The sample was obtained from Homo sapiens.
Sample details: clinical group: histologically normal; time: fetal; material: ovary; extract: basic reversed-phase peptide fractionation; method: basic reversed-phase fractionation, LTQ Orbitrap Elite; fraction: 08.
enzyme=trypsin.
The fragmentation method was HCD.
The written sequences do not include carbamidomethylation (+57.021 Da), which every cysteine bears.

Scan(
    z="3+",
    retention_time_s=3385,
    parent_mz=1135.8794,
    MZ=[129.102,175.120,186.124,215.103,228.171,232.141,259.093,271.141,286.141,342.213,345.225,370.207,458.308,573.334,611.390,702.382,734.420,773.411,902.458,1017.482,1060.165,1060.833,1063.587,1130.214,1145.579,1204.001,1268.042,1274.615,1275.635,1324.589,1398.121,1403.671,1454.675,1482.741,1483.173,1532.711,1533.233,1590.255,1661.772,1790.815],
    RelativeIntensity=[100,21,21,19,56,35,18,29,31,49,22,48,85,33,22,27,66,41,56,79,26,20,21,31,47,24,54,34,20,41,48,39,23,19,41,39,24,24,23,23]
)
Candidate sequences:
  VKNVGIFLKNEDEEEEEEEKDEAEDLLGR (98%)
Monoisotopic mass: 3404.6107 Da
Mass error: +1.7 ppm
Intensity explained: 70%
Bonds covered: 23 of 28
Source protein: FACT complex subunit SPT16 (SUPT16H, Q9Y5B9)
Organism: Homo sapiens
Fragment annotation: y1 = 175.120, b2 = 228.171, y2 = 232.141, internal-EE = 259.093, internal-NVG = 271.141, b3 = 342.213, y3 = 345.225, y4 = 458.308, y5 = 573.334, b6 = 611.390, y6 = 702.382, y7 = 773.411, y8 = 902.458, y9 = 1017.482, precursor-NH3+++ = 1130.214, y10 = 1145.579, y20++ = 1204.001, y21++ = 1268.042, y11 = 1274.615, y22++ = 1324.589, y23++ = 1398.121, y12 = 1403.671, y24++ = 1454.675, y25++ = 1483.173, y13 = 1532.711, y14 = 1661.772, y15 = 1790.815